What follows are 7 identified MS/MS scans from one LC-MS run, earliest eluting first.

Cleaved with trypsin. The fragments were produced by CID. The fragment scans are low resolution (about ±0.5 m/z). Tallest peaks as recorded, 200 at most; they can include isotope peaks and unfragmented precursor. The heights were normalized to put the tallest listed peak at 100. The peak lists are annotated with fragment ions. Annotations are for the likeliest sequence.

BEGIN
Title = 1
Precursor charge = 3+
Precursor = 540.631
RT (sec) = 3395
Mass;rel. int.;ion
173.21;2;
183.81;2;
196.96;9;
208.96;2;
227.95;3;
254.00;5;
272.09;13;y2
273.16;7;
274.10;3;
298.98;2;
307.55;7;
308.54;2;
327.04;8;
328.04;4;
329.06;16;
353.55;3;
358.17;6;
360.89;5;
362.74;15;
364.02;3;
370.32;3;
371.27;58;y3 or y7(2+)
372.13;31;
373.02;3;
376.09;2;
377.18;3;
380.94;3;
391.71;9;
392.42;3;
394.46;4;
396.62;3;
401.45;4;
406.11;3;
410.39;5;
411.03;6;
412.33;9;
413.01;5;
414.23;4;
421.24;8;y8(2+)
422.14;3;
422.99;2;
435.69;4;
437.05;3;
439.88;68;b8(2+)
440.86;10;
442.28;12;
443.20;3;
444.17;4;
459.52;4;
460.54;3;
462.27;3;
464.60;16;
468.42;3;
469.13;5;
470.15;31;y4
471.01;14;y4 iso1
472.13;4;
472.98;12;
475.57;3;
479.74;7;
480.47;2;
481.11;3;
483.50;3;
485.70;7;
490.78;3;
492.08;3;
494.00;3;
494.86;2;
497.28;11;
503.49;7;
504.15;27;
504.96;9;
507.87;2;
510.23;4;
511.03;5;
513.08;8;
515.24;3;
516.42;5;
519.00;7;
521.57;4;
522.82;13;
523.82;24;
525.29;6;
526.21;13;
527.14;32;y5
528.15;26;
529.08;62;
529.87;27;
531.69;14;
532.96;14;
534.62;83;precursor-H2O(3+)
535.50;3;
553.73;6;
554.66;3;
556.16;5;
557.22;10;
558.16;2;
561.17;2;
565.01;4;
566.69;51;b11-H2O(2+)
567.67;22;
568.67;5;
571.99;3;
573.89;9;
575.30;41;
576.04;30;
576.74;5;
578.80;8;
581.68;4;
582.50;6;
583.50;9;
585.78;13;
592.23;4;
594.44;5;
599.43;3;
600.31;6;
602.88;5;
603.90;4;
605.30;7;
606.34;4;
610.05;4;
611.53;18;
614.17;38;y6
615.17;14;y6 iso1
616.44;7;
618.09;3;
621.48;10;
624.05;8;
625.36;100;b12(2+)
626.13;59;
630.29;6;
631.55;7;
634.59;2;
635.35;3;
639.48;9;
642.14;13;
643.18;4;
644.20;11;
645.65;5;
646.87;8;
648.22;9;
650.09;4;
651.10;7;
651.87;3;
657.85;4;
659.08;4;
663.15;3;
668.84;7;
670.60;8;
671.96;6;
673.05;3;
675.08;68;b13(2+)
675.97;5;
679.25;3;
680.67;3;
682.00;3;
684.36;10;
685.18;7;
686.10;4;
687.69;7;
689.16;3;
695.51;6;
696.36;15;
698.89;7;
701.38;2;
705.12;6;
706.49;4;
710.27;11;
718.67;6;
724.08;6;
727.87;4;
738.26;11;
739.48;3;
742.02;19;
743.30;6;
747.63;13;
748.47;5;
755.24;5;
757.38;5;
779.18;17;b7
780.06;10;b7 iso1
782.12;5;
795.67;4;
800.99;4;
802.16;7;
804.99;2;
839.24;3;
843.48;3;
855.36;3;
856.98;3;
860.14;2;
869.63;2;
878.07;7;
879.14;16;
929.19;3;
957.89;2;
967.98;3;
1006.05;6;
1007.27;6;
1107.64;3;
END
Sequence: NPPIEEVVQSGVVPR, probability 99%
Mods: none

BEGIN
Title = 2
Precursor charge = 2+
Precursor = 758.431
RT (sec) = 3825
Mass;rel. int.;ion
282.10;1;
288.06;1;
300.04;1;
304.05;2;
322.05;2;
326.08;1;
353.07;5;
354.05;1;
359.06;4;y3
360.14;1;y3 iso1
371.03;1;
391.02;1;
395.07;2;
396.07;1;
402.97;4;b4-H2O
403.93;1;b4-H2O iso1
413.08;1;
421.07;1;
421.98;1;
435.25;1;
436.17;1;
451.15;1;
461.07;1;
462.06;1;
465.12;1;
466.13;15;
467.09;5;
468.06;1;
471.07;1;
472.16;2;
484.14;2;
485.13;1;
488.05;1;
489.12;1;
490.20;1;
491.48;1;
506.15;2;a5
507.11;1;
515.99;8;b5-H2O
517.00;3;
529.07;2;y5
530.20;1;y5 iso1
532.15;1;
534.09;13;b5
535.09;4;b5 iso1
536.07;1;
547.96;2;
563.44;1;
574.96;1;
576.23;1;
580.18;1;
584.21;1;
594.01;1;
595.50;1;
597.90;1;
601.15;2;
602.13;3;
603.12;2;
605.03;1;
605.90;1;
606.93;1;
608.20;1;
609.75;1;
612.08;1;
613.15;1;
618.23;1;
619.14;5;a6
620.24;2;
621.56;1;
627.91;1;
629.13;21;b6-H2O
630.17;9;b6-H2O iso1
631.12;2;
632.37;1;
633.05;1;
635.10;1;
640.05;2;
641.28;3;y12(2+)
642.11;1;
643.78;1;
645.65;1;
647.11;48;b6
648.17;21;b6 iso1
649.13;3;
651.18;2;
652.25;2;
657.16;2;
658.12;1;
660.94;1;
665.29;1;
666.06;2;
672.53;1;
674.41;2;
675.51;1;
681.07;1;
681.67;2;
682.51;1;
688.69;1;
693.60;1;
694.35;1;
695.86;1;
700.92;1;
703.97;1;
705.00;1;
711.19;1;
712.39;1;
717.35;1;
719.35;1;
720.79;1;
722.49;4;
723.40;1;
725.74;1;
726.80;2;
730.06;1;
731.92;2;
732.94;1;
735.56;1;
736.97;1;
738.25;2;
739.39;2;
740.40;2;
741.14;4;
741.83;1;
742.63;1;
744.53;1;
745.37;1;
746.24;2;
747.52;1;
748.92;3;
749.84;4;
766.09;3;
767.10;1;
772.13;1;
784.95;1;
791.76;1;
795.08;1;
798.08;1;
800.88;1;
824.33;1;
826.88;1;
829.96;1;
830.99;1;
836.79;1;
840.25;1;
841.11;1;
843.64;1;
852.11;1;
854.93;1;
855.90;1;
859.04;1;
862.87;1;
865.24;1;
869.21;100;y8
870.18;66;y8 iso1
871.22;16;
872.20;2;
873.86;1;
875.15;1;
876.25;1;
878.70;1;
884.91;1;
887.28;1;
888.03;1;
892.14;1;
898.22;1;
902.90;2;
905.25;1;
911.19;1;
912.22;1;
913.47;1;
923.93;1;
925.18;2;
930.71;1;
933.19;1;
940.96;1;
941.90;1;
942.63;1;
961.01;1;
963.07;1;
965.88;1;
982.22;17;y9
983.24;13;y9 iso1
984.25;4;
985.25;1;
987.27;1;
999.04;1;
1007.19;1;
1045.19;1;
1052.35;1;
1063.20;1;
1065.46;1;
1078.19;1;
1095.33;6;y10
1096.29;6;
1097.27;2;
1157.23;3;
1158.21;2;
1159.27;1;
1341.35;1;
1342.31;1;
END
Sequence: AYSVLIPDQGIALR, probability 99%
Mods: none

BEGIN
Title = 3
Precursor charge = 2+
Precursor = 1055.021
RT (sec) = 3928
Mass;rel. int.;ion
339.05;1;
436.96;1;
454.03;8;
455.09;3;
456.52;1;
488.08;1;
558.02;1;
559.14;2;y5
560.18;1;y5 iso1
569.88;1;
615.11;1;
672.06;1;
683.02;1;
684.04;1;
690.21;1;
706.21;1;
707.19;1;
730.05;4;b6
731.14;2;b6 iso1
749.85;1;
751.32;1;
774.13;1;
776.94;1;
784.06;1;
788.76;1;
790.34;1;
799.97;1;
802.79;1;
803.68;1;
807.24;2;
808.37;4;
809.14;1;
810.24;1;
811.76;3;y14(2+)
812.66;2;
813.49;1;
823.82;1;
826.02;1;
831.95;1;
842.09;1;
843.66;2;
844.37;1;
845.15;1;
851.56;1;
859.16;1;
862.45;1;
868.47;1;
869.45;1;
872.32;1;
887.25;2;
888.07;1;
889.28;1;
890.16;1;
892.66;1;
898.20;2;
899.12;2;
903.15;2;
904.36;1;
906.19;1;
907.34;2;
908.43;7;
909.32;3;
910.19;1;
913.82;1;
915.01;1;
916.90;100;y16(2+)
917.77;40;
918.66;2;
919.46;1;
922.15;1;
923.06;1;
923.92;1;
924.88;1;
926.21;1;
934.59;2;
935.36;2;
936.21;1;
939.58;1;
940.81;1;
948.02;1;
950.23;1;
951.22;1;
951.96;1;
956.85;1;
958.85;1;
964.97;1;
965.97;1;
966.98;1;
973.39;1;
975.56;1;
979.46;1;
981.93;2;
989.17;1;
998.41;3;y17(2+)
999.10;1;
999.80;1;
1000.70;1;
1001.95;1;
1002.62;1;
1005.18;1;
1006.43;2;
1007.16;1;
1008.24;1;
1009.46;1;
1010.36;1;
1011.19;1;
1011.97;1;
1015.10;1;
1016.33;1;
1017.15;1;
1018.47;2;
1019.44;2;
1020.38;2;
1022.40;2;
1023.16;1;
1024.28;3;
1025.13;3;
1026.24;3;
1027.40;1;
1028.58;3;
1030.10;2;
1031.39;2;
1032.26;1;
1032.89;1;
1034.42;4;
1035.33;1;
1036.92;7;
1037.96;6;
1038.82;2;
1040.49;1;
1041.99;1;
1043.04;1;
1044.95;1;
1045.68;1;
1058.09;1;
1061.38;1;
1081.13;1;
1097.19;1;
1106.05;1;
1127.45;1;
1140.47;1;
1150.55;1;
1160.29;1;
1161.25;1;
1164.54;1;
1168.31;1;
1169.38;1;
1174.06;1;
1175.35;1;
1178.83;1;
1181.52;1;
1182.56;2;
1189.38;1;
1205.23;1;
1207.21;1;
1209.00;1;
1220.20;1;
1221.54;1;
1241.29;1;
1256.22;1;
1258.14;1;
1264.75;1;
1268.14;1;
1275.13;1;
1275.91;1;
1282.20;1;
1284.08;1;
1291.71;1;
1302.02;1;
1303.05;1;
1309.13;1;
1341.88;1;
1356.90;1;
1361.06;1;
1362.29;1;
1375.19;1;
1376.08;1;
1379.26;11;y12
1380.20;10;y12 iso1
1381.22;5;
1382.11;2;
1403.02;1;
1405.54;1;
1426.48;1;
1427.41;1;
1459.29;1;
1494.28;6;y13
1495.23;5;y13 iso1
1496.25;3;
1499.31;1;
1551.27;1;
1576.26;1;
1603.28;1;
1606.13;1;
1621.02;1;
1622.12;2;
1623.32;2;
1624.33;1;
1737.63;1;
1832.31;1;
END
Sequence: LYPIQDPTMDQTFANNLK, probability 99%
Mods: none

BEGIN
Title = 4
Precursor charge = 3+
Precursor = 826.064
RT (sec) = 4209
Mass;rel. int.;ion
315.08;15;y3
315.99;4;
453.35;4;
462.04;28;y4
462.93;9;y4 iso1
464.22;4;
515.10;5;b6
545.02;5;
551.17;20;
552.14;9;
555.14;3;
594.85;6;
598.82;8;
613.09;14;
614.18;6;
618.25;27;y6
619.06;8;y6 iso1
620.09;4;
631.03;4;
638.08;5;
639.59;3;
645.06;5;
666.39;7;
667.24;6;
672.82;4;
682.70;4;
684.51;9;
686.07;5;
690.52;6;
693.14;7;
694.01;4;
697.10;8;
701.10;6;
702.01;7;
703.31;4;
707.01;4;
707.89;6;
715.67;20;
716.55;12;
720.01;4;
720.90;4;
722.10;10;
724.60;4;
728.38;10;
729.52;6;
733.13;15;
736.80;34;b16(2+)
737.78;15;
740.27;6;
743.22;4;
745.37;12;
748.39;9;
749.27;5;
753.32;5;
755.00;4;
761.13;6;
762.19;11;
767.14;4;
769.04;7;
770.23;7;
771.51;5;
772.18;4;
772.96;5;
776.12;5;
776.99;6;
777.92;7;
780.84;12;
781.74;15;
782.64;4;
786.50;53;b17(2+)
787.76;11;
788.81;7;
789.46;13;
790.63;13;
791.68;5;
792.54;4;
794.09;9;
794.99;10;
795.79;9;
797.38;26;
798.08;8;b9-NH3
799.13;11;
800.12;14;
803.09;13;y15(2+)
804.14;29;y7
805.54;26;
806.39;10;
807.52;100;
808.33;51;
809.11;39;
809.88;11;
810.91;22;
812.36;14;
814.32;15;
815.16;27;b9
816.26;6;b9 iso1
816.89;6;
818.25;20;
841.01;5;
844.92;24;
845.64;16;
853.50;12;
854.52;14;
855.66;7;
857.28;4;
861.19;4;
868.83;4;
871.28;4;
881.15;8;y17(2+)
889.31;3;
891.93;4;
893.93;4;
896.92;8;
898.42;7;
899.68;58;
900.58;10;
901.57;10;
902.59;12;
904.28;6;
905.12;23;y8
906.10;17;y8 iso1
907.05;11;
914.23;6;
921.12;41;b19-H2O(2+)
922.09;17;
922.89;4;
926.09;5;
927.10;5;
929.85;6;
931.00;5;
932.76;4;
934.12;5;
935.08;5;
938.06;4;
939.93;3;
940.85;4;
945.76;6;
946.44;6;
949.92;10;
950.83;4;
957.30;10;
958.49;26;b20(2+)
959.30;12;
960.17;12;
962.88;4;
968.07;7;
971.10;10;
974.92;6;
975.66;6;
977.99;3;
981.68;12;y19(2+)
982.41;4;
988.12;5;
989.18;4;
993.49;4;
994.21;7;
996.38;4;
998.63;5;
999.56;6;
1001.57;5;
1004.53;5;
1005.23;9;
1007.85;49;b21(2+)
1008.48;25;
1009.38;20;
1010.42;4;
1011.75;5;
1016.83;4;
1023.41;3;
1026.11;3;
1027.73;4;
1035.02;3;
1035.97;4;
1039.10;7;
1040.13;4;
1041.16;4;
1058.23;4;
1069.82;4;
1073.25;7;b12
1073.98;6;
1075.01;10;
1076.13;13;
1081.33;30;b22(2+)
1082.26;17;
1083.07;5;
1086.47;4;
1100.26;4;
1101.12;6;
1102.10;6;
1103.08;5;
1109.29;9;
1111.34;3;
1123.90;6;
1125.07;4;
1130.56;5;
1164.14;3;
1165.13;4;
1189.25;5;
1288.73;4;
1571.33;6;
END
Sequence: GGDDGISNVGNSDVNAVTWGVFPAK, probability 90%
Mods: none

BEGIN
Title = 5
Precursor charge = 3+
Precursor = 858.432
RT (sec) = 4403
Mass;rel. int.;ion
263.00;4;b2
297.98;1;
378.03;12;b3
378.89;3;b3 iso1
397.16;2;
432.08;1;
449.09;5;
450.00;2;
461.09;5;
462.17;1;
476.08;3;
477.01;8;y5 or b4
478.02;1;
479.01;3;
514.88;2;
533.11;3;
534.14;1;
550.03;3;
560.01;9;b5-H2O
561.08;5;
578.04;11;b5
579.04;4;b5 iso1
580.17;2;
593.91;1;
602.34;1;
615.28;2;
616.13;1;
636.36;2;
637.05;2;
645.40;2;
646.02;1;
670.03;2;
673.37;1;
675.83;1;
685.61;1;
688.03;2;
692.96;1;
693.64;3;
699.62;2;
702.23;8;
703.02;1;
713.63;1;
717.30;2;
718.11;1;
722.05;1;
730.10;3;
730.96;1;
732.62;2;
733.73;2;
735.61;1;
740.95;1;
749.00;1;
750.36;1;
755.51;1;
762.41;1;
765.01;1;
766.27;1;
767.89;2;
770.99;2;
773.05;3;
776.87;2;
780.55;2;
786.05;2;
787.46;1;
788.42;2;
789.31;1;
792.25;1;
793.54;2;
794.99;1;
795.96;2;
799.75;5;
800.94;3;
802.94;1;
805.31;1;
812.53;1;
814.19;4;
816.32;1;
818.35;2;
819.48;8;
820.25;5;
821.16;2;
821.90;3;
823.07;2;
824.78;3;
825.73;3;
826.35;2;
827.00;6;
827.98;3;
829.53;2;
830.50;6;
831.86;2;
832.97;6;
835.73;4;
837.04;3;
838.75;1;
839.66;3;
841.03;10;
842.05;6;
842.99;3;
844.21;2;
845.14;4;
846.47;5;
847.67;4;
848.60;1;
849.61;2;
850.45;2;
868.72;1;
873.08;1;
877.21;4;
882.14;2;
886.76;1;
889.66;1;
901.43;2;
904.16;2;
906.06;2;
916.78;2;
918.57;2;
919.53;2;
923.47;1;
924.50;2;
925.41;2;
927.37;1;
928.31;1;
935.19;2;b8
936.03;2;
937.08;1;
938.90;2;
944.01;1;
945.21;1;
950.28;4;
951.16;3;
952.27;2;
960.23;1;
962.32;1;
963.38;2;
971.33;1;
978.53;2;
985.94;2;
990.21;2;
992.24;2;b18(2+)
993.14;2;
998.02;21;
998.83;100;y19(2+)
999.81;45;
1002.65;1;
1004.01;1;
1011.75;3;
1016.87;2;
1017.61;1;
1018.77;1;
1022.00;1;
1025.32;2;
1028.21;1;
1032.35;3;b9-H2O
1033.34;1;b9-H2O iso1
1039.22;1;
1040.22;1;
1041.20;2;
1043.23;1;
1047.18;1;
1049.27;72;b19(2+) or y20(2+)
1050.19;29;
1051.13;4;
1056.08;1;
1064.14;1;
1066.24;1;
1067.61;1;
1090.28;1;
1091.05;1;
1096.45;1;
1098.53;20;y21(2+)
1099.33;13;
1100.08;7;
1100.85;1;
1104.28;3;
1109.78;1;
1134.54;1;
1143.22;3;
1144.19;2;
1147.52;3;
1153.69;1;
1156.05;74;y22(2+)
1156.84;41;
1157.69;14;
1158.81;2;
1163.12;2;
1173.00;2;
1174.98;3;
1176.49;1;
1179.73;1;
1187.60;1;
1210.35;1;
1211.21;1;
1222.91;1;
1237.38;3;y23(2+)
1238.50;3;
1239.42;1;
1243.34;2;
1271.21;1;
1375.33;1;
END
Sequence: VYDVTPFLDDHPGGDEILLTATGK, probability 98%
Mods: none

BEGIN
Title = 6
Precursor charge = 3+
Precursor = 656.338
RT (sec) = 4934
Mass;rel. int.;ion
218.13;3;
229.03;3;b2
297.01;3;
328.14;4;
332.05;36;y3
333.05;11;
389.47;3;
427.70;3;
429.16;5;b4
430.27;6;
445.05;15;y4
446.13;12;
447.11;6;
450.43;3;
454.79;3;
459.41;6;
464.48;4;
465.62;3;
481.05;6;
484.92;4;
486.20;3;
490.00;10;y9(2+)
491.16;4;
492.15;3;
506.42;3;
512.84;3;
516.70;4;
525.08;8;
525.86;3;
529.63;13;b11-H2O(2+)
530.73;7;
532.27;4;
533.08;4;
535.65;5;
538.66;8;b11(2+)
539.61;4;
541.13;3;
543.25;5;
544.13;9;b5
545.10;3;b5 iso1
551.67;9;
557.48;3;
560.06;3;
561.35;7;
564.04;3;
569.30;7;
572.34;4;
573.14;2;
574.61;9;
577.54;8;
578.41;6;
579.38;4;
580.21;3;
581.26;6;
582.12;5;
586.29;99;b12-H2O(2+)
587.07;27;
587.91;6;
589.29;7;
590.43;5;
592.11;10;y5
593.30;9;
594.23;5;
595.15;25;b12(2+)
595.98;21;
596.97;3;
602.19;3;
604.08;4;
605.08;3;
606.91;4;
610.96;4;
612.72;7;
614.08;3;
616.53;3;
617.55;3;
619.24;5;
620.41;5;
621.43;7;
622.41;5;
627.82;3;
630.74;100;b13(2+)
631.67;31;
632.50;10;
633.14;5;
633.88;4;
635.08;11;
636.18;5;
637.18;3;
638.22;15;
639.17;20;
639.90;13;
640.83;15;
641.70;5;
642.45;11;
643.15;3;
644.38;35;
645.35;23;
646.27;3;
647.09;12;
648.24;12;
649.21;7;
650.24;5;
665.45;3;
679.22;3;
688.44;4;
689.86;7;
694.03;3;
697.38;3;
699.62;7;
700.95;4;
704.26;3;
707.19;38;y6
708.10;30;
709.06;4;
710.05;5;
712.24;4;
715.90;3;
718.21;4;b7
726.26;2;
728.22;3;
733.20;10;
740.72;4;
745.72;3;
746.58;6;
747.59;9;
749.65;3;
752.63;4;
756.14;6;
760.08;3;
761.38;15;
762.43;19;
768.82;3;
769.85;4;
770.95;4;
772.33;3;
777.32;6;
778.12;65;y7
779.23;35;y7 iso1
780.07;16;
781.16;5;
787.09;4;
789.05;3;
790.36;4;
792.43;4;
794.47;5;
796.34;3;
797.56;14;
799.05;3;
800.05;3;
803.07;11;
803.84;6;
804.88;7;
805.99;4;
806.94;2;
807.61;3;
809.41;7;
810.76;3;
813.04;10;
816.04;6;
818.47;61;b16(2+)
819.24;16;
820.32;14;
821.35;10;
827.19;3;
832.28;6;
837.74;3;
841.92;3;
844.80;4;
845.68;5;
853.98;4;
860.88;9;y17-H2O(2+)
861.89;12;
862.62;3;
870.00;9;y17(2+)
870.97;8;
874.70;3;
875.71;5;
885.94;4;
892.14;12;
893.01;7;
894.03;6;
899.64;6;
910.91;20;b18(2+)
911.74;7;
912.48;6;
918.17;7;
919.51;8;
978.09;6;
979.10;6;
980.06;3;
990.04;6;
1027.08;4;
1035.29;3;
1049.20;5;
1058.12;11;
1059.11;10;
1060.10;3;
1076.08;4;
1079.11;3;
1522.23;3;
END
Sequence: LDVTDSSSIASLADFINAK, probability 99%
Mods: none

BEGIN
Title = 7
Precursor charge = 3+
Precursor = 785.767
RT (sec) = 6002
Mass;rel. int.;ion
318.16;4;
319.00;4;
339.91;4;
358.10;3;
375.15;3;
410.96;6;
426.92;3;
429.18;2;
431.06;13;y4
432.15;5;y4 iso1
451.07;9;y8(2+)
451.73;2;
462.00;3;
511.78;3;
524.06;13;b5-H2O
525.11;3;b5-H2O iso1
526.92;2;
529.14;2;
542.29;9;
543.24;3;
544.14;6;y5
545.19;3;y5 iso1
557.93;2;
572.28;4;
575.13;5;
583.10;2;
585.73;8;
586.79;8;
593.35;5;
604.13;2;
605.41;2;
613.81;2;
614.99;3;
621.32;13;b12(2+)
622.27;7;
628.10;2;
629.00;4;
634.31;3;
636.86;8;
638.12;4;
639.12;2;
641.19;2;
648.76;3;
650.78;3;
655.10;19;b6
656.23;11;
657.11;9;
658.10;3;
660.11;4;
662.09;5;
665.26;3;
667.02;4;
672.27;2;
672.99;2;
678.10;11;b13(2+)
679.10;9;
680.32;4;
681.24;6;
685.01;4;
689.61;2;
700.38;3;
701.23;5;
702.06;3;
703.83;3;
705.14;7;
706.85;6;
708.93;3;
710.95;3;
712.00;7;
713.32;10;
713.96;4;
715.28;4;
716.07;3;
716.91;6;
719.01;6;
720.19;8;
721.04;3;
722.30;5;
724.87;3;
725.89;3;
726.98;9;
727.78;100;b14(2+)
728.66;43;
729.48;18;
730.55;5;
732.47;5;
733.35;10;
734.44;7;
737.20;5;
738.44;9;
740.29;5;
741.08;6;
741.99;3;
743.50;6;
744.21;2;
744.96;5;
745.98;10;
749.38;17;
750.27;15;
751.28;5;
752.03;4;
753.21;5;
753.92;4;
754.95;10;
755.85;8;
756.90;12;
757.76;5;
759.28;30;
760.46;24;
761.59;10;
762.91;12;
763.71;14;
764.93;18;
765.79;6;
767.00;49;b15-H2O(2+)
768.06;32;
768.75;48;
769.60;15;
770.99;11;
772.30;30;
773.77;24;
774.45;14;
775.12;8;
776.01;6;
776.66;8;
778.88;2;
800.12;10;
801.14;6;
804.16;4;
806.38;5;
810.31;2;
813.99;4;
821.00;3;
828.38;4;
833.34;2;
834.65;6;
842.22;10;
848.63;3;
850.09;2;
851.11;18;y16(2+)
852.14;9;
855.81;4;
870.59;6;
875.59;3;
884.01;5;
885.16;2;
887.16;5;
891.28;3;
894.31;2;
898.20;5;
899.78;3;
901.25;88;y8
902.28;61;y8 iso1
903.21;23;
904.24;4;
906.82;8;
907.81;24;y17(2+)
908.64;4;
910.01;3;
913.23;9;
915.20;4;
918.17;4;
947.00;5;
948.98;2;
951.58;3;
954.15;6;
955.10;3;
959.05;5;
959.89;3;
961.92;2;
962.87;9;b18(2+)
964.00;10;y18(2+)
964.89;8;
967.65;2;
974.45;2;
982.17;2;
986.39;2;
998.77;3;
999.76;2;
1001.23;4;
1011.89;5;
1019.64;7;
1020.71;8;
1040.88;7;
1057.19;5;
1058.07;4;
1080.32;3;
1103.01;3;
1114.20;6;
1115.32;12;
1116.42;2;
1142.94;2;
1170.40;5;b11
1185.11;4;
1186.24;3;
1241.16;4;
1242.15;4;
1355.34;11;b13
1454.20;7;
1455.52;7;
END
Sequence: ELDALLSDEALANVPFLILGNK, probability 99%
Mods: none